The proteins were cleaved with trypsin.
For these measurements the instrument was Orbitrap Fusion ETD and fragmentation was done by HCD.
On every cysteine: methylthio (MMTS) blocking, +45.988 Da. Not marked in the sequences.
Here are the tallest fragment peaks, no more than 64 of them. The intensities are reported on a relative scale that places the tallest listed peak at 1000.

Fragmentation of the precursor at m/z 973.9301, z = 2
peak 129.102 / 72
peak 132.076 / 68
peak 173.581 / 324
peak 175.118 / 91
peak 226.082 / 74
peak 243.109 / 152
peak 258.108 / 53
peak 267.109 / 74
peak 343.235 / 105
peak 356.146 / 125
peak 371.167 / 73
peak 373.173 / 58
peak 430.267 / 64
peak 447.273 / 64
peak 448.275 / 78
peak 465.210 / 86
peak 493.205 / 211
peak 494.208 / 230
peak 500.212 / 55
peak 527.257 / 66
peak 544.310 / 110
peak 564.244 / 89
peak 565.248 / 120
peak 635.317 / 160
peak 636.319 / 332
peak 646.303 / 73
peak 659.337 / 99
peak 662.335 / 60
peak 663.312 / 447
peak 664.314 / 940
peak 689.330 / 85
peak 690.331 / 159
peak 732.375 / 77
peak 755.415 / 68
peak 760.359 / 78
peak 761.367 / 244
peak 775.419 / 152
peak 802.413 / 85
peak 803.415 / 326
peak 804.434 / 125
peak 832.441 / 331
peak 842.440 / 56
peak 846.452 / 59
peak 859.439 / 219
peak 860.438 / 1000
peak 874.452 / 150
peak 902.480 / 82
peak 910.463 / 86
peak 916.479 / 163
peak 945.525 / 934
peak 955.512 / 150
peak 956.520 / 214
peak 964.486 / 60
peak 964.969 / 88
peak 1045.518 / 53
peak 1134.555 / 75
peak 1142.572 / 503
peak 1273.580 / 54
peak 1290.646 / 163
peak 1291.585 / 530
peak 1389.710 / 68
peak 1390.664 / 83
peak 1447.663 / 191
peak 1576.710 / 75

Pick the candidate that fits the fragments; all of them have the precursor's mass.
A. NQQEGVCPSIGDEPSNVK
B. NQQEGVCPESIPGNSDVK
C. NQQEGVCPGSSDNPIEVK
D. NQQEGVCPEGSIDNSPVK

Pick D, NQQEGVCPEGSIDNSPVK.

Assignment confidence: high, 99%
Identified fragments: 129.102 y1-H2O, 226.082 b2-NH3, 243.109 b2, 343.235 y3, 371.167 b3, 373.173 int. GSID, 430.267 y4, 500.212 b4, 544.310 y5, 659.337 y6, 916.479 y9, 1045.518 y10, 1142.572 y11, 1291.585 y12, 1447.663 y14, 1576.710 y15